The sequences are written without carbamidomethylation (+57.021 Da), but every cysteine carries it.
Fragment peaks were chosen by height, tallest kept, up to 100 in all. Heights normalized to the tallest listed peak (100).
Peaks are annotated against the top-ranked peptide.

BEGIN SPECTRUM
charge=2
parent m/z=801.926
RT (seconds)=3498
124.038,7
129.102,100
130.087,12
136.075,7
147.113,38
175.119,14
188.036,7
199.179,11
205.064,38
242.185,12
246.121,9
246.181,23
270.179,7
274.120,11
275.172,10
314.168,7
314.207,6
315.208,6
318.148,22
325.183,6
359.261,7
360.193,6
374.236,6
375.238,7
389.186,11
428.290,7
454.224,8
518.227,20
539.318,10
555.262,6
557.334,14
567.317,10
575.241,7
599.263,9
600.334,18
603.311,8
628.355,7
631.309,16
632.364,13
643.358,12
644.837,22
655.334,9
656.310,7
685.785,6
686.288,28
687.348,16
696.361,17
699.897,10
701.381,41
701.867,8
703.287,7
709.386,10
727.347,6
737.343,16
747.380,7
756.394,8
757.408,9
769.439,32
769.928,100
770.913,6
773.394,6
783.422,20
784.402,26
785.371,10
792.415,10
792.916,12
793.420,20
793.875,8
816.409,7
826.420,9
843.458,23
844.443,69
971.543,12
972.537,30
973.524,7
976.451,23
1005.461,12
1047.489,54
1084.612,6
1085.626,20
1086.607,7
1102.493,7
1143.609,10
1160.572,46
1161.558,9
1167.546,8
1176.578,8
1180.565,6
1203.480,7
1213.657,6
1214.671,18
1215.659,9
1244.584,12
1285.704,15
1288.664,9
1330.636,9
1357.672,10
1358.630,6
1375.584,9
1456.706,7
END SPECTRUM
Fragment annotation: 147.11 = y1 | 246.18 = y2 | 359.26 = y3 | 632.36 = y6 | 747.38 = y7 | 844.44 = y8 | 972.54 = y9 | 1085.63 = y10 | 1214.67 = y11 | 1285.70 = y12 | 643.36 = y12^2+ | 699.90 = y13^2+ | 205.06 = b2 | 318.15 = b3 | 389.19 = b4 | 518.23 = b5 | 631.31 = b6 | 1244.58 = b12 | 1357.67 = b13 | 129.10 = y1-H2O | 130.09 = y1-NH3 | 557.33 = y5-H2O | 826.42 = y8-H2O | 567.32 = b6-CH4SO | 769.93 = precursor-CH4SO^2+ | 792.92 = precursor-H2O^2+ | 793.42 = precursor-NH3^2+
Assignment: GM(+15.99)IAEIKPN(+0.98)GTDIVK
Probability: 0.98
Could also be: none in contention
Modified residues: oxidation on M2 and deamidation on N9
Formula: C69H119N17O24S
Neutral mass: 1601.837 Da
Residues the ladder does not order: G1-M2, G10-D12

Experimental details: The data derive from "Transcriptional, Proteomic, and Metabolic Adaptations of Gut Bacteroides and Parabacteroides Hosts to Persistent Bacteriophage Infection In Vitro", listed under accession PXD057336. The proteins had been digested by trypsin. Note that the data were acquired on Orbitrap Exploris 480 with HCD fragmentation.